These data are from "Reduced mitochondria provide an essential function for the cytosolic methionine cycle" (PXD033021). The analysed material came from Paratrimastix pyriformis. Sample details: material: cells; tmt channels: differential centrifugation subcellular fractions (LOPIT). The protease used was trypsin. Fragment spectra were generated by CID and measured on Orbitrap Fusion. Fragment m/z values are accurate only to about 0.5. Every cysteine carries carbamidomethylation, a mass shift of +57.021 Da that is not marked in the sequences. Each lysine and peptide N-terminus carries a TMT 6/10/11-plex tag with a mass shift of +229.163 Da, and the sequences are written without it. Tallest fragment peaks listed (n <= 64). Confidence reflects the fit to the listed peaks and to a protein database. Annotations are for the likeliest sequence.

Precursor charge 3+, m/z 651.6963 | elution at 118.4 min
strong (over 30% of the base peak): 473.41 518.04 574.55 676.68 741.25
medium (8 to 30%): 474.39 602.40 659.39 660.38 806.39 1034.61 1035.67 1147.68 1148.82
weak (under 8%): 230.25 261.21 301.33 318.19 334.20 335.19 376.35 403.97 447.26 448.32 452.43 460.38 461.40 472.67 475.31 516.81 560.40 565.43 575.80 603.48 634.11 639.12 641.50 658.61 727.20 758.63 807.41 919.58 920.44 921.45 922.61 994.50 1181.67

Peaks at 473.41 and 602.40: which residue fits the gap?
They sit 128.99 apart, and that matches glutamate (E) (residue mass 129.04).

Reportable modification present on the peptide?
No reportable modification.

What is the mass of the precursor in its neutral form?
Take the m/z, subtract 1.00728, multiply what remains by 3, and you get 1952.067 Da.

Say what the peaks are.
m/z 376.35: y1 +K
m/z 473.41: y2 +P
m/z 602.40: y3 +E
m/z 659.39: y4 +G
m/z 806.39: y5 +F
m/z 403.97: y5(2+)
m/z 919.58: y6 +I
m/z 460.38: y6(2+)
m/z 301.33: b1 +A
m/z 921.45: b7
m/z 461.40: b7(2+)
m/z 1034.61: b8 +I
m/z 518.04: b8(2+)
m/z 1147.68: b9 +I
m/z 574.55: b9(2+)
m/z 676.68: b11(2+) +FG
m/z 741.25: b12(2+) +E
m/z 641.50: y4-H2O
m/z 452.43: b7-H2O(2+)
m/z 639.12: b10-H2O(2+)
m/z 474.39: y2+i
m/z 603.48: y3+i
m/z 660.38: y4+i
m/z 807.41: y5+i
m/z 920.44: y6+i
m/z 922.61: b7+i
m/z 1035.67: b8+i

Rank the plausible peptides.
APGSDTYIIFGEPK, probability 0.99